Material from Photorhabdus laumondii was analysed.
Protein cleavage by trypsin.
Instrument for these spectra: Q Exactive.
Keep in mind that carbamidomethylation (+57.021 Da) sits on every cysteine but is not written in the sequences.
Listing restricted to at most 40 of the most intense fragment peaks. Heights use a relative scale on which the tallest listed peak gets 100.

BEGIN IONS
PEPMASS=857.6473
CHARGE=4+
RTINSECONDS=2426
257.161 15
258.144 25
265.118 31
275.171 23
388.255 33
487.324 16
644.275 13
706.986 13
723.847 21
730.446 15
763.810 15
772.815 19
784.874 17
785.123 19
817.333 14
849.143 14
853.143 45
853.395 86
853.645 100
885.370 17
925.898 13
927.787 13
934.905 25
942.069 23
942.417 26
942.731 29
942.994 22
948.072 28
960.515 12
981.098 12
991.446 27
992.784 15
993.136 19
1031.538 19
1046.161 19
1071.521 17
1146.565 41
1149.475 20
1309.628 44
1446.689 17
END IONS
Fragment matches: 275.171 y(2) +QK, 388.255 y(3) +L, 487.324 y(4) +V, 730.446 y(7) +SGV, 1031.538 y(10) +ADD, 1146.565 y(11) +D, 1309.628 y(12) +Y, 1446.689 y(13) +H, 723.847 y(13)(2+), 1071.521 y(19)(2+), 927.787 y(26)(3+), 817.333 b(7), 1149.475 b(11), 772.815 b(14)(2+) +HEE, 885.370 b(16)(2+) +PQ, 934.905 b(17)(2+) +V, 991.446 b(18)(2+) +L, 706.986 b(19)(3+) +H, 948.072 b(26)(3+), 257.161 y(2)-H2O, 258.144 y(2)-NH3, 763.810 b(14)-H2O(2+), 925.898 b(17)-H2O(2+), 265.118 a(2), 853.143 parent-H2O(4+), 853.395 parent-NH3(4+), 853.645 parent-NH3(4+) 13C
First choice: EYCGHGIGAGFHEEPQVLHYDADDSGVVLQK
Chance of being right: 0.99
Modified residues: only the fixed ones; Theoretical neutral mass: 3426.5575 Da; Mass error: +0.8 ppm; Bonds covered: 16 of 30; Species: Photorhabdus laumondii